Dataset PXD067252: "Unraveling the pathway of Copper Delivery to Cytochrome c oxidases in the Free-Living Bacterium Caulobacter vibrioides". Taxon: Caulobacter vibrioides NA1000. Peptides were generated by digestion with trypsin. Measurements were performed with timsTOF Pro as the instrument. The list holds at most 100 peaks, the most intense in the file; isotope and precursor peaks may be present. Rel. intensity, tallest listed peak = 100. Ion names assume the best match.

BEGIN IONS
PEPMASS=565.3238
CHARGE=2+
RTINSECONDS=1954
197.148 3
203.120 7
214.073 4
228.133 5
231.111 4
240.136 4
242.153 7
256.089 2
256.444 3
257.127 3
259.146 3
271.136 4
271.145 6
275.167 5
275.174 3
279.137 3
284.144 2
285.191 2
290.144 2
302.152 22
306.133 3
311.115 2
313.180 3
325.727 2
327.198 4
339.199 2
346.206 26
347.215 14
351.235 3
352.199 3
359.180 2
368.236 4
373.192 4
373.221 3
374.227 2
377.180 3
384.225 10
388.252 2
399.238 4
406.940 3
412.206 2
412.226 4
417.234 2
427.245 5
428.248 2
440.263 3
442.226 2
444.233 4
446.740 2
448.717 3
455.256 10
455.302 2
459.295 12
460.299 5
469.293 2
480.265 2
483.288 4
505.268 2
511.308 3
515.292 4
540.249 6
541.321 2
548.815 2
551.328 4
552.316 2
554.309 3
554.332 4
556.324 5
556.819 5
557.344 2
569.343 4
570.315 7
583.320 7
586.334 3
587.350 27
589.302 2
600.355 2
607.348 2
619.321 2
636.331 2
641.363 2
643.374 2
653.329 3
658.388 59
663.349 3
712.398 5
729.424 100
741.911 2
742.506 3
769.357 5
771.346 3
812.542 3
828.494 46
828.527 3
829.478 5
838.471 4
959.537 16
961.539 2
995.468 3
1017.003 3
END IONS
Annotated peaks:
y2 +QK: 275.17
y3 +A: 346.21
y4 +I: 459.30
y5 +Q: 587.35
y6 +A: 658.39
y7 +A: 729.42
y8 +V: 828.49
y9 +M: 959.54
y9++: 480.27
b3 +GLM: 302.15
y5-NH3: 570.32
y6-NH3: 641.36
y7-NH3: 712.40
b3-H2O: 284.14
precursor-H2O++: 556.32
precursor-NH3++: 556.82
internal-MVAA: 373.19
internal-AAQI: 384.23
y4 13C: 460.30
Shortlist:
* GLMVAAQIAQK | 99%
Formula: C49H88N14O14S
Intensity explained: 56%
Backbone bonds with an ion: 8 of 10
Protein match: Zinc-finger protein (CCNA_03512, A0A0H3CDH3)
Position in protein: 101-111
Organism: Caulobacter vibrioides
Order not fixed by the main ion series: G1-L2, Q10-K11